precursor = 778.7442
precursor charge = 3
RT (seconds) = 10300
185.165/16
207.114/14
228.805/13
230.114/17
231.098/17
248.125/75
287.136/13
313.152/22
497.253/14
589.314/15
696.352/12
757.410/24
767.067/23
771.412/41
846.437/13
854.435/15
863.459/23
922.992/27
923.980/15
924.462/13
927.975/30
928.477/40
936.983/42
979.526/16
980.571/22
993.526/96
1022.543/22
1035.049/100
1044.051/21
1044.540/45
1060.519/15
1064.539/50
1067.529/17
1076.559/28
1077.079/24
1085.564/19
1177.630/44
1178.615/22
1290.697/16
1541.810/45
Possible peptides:
1) TRLSTETGFALLGGHPSFLTTQ (99%)
Calculated monoisotopic mass: 2333.2016 Da | Precursor error: +3.9 ppm | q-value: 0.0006 | Source protein: Ornithine transcarbamylase, mitochondrial (Otc, P11725) | Specificity: one end was not made by the enzyme
Fragment matches:
248.125  y2
696.352  y6
846.437  b8
497.253  b9^2+
1064.539  b10
1177.630  b11
589.314  b11^2+
1290.697  b12
1541.810  b15
771.412  b15^2+
863.459  b17^2+
936.983  b18^2+
993.526  b19^2+
1044.051  b20^2+
230.114  y2-18
231.098  y2-17
854.435  b17-18^2+
927.975  b18-18^2+
928.477  b18-17^2+
1035.049  b20-18^2+
1085.564  b21-18^2+

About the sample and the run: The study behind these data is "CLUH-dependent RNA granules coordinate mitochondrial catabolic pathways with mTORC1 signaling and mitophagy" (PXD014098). The sample analysed here came from Mus musculus. The sample: material: primary hepatocytes; genotype: liver-specific Cluh knockout. The protease here was trypsin. How were the spectra acquired? On Q Exactive, using HCD.